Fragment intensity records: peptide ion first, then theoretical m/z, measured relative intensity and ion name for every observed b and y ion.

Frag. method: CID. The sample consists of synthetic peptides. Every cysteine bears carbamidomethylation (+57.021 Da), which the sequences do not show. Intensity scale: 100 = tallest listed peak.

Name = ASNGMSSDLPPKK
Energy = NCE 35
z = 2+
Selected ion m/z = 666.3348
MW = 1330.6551
469.313, 100.0 "y4+"; 635.245, 53.1 "b7+"; 582.397, 49.4 "y5+";
587.300, 37.8 "y11++"; 871.488, 34.1 "y8+"; 750.272, 28.5 "b8+";
863.356, 24.4 "b9+"; 784.456, 12.3 "y7+"; 1002.529, 10.6 "y9+";
1185.557, 10.3 "b12+"; 1059.550, 9.7 "y10+"; 372.261, 7.8 "y3+";
530.279, 7.4 "y10++"; 697.424, 7.0 "y6+"; 275.208, 4.9 "y2+";
461.181, 4.7 "b5+"; 960.409, 4.6 "b10+"; 1057.462, 4.0 "b11+";
330.141, 3.9 "b4+"; 1173.593, 2.2 "y11+"; 548.213, 2.1 "b6+";
436.248, 1.8 "y8++"; 392.732, 1.1 "y7++"; 273.119, 1.1 "b3+";
349.216, 0.2 "y6++"
$$$$

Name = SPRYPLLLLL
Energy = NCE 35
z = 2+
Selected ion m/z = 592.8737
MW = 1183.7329
527.326, 100.0 "b9++"; 470.784, 40.1 "b8++"; 940.561, 22.1 "b8+";
827.477, 7.9 "b7+"; 245.186, 7.0 "y2+"; 358.270, 2.0 "y3+";
714.393, 1.9 "b6+"; 504.257, 1.8 "b4+"; 414.242, 1.6 "b7++";
549.358, 1.6 "y9++"; 1053.646, 1.2 "b9+"; 681.491, 1.1 "y6+";
844.554, 0.4 "y7+"; 341.193, 0.3 "b3+"; 601.309, 0.1 "b5+";
1000.655, 0.1 "y8+"; 185.092, 0.1 "b2+"; 301.158, 0.1 "b5++"
$$$$

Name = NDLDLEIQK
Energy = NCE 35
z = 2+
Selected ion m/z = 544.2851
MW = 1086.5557
745.409, 100.0 "y6+"; 858.493, 77.7 "y7+"; 343.161, 49.7 "b3+";
630.382, 37.6 "y5+"; 230.077, 32.5 "b2+"; 517.298, 30.5 "y4+";
458.188, 24.5 "b4+"; 941.457, 16.0 "b8+"; 388.255, 13.9 "y3+";
571.272, 13.5 "b5+"; 700.315, 9.4 "b6+"; 813.399, 7.6 "b7+";
275.171, 5.4 "y2+"; 487.264, 2.9 "y8++"; 429.750, 2.7 "y7++";
973.520, 2.5 "y8+"; 259.153, 0.2 "y4++"; 373.208, 0.2 "y6++"
$$$$

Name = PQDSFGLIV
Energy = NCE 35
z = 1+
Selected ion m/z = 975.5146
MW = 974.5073
858.436, 100.0 "b8+"; 745.352, 57.5 "b7+"; 341.146, 41.0 "b3+";
428.178, 10.0 "b4+"; 575.246, 8.4 "b5+"; 632.267, 5.7 "b6+";
635.376, 1.2 "y6+"; 750.403, 1.0 "y7+"; 548.344, 0.8 "y5+";
878.462, 0.4 "y8+"; 401.276, 0.3 "y4+"; 344.254, 0.1 "y3+"
$$$$

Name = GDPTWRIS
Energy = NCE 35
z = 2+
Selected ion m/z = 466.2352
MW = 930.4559
380.211, 100.0 "y6++"; 437.725, 55.5 "y7++"; 413.714, 15.8 "b7++";
561.314, 9.3 "y4+"; 371.156, 9.2 "b4+"; 375.235, 7.9 "y3+";
557.235, 5.3 "b5+"; 759.415, 3.9 "y6+"; 713.337, 3.8 "b6+";
826.421, 2.9 "b7+"; 219.134, 2.3 "y2+"; 662.362, 1.9 "y5+";
173.056, 1.4 "b2+"; 357.172, 1.0 "b6++"; 270.108, 0.5 "b3+";
331.685, 0.5 "y5++"; 281.161, 0.3 "y4++"
$$$$

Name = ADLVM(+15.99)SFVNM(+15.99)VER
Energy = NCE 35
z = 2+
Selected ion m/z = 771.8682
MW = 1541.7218
763.377, 100.0 "y6+"; 664.308, 58.4 "y5+"; 1144.513, 49.4 "y9+";
910.445, 46.0 "y7+"; 997.477, 38.8 "y8+"; 622.294, 31.6 "y10++";
879.428, 26.7 "b8+"; 736.350, 25.5 "y12++"; 633.291, 25.1 "b6+";
678.836, 23.7 "y11++"; 546.259, 15.7 "b5+"; 1368.617, 15.4 "b12+";
403.230, 15.1 "y3+"; 1239.575, 12.5 "b11+"; 300.155, 11.8 "b3+";
1140.506, 11.3 "b10+"; 550.265, 11.1 "y4+"; 572.760, 10.8 "y9++";
399.224, 10.1 "b4+"; 780.360, 8.8 "b7+"; 1243.581, 8.2 "y10+";
304.162, 6.7 "y2+"; 993.471, 6.5 "b9+"; 382.192, 3.5 "y6++";
455.726, 2.2 "y7++"; 499.242, 1.8 "y8++"; 1356.665, 1.4 "y11+"
$$$$

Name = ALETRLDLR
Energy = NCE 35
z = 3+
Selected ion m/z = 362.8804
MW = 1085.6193
451.756, 100.0 "y7++"; 387.235, 16.9 "y6++"; 185.128, 16.8 "b2+";
508.298, 7.5 "y8++"; 288.203, 7.5 "y2+"; 175.119, 4.5 "y1+";
342.706, 4.4 "b6++"; 314.171, 3.3 "b3+"; 336.711, 3.3 "y5++";
403.230, 2.8 "y3+"; 456.761, 2.2 "b8++"; 400.219, 2.0 "b7++";
516.314, 1.8 "y4+"; 286.164, 1.6 "b5++"; 415.219, 1.1 "b4+";
202.119, 0.6 "y3++"; 571.320, 0.6 "b5+"; 684.404, 0.2 "b6+";
773.463, 0.1 "y6+"; 672.415, 0.1 "y5+"
$$$$